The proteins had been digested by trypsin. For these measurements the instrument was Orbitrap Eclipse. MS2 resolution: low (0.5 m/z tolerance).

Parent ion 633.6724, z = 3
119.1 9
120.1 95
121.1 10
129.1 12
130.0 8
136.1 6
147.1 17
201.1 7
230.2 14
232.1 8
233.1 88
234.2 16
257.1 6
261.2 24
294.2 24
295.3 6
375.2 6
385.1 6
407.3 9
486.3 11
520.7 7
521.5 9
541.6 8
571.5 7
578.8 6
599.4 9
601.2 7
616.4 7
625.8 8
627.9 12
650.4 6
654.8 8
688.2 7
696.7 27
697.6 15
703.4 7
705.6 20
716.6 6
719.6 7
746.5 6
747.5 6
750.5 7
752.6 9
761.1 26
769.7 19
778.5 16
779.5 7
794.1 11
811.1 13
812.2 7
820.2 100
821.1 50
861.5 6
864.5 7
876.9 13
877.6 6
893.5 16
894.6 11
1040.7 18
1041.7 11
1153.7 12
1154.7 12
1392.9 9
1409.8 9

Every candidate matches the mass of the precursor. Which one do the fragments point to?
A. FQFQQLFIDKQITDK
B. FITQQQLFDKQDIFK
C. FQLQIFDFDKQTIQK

Candidate B. b and y ions matched in the spectrum: 3 for A, 17 for B and 5 for C.

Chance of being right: 0.99
Labelled peaks: imm F = 120.1, y1-H2O = 129.1, y1 = 147.1, a2 = 233.1, b2 = 261.2, y2 = 294.2, y3 = 407.3, b10-H2O²⁺ = 616.4, p-H2O³⁺ = 627.9, y5 = 650.4, y11²⁺ = 705.6, b6 = 746.5, y12²⁺ = 769.7, y6 = 778.5, y6+i = 779.5, y13-H2O²⁺ = 811.1, y13²⁺ = 820.2, b14²⁺ or y14²⁺ = 876.9, y7 = 893.5, y7+i = 894.6, y8 = 1040.7, y8+i = 1041.7, y9 = 1153.7, y11 = 1409.8